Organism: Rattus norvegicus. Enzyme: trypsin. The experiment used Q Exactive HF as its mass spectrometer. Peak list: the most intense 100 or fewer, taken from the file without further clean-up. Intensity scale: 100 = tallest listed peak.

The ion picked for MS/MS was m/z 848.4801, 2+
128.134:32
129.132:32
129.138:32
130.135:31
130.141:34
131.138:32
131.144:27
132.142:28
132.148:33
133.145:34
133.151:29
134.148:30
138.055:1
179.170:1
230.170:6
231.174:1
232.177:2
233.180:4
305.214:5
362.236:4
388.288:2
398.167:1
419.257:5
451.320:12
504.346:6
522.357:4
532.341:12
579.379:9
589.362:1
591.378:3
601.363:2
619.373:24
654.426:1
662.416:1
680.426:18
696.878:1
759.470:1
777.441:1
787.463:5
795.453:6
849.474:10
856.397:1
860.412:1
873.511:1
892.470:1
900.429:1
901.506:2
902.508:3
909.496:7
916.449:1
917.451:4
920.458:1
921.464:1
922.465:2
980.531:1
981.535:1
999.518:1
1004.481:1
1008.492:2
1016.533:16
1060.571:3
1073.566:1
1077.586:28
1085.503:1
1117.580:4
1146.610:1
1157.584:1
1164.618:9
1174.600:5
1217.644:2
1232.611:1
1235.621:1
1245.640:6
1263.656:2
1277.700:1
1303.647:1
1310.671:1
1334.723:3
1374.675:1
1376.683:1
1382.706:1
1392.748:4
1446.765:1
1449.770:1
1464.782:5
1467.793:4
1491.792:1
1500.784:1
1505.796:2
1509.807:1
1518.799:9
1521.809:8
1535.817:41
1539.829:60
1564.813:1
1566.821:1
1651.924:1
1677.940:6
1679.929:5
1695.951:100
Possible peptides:
* (tmtpro)-GGLSPANDTGAK(tmtpro) (99%)
Modifications: a TMTpro tag on the N-terminus and a TMTpro tag on K12
Chemical formula: C60[13C]14H124N16[15N]4O24
Monoisotopic mass: 1694.9448 Da
Precursor mass error: +0.5 ppm
Explained intensity: 77%
Bond coverage: 11 of 11
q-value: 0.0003
Taxon: Rattus norvegicus
Observed mass: 1694.946 Da
Order not shown by the fragments: none
Marked peaks: 451.320 -> y(1) | 522.357 -> y(2) | 579.379 -> y(3) | 680.426 -> y(4) | 795.453 -> y(5) | 909.496 -> y(6) | 980.531 -> y(7) | 1077.586 -> y(8) | 1164.618 -> y(9) | 1277.700 -> y(10) | 1334.723 -> y(11) | 362.236 -> b(1) | 419.257 -> b(2) | 532.341 -> b(3) | 619.373 -> b(4) | 787.463 -> b(6) | 901.506 -> b(7) | 1016.533 -> b(8) | 1117.580 -> b(9) | 1174.600 -> b(10) | 1245.640 -> b(11) | 662.416 -> y(4)-18 | 777.441 -> y(5)-18 | 892.470 -> y(6)-17 | 1146.610 -> y(9)-18 | 601.363 -> b(4)-18 | 1157.584 -> b(10)-17 | 504.346 -> a(3) | 591.378 -> a(4) | 759.470 -> a(6) | 873.511 -> a(7) | 1217.644 -> a(11) | 1695.951 -> parent | 398.167 -> int(PAND) | 305.214 -> intact tag | 128.134 -> reporter ion | 129.132 -> reporter ion | 129.138 -> reporter ion | 130.135 -> reporter ion | 130.141 -> reporter ion | 131.138 -> reporter ion | 131.144 -> reporter ion | 132.142 -> reporter ion | 132.148 -> reporter ion | 133.145 -> reporter ion | 133.151 -> reporter ion | 134.148 -> reporter ion | 902.508 -> b(7) iso1